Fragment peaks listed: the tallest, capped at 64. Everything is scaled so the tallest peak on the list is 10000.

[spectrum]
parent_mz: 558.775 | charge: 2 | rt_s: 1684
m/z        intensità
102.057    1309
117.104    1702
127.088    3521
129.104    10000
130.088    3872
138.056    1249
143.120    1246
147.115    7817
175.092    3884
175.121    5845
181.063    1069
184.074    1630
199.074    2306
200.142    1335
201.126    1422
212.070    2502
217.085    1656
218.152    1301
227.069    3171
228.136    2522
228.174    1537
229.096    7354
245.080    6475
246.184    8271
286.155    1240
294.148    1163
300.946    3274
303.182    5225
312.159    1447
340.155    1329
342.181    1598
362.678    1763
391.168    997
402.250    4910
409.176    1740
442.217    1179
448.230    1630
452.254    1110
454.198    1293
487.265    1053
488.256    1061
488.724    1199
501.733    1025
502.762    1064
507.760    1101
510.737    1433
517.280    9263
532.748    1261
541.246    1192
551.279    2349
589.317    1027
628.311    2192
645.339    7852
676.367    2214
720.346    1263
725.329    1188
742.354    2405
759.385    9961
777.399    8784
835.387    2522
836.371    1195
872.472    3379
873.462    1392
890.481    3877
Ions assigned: {"175.121": "y1 +R", "303.182": "y2 +Q", "402.250": "y3 +V", "517.280": "y4 +D", "645.339": "y5 +Q", "759.385": "y6 +N", "872.472": "y7 +L", "245.080": "b2 +ED", "286.155": "y2-NH3", "628.311": "y5-NH3", "742.354": "y6-NH3", "227.069": "b2-H2O", "340.155": "b3-H2O", "454.198": "b4-H2O", "102.057": "a1", "217.085": "a2"}
Call: EDLNQDVQR (confident)
Formula: C44H73N15O19
Monoisotopic mass: 1115.5207 Da
Backbone bonds with an ion: 7 of 8
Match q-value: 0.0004
Neutral mass: 1115.535 Da
Residues the ladder does not order: E1-D2

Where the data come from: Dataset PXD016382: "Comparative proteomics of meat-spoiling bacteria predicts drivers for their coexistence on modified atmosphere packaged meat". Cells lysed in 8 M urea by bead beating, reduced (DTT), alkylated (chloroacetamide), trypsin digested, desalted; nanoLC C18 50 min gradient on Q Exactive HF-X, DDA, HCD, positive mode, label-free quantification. Protein cleavage by trypsin. The spectra come from Q Exactive HF-X, and fragmentation was by HCD.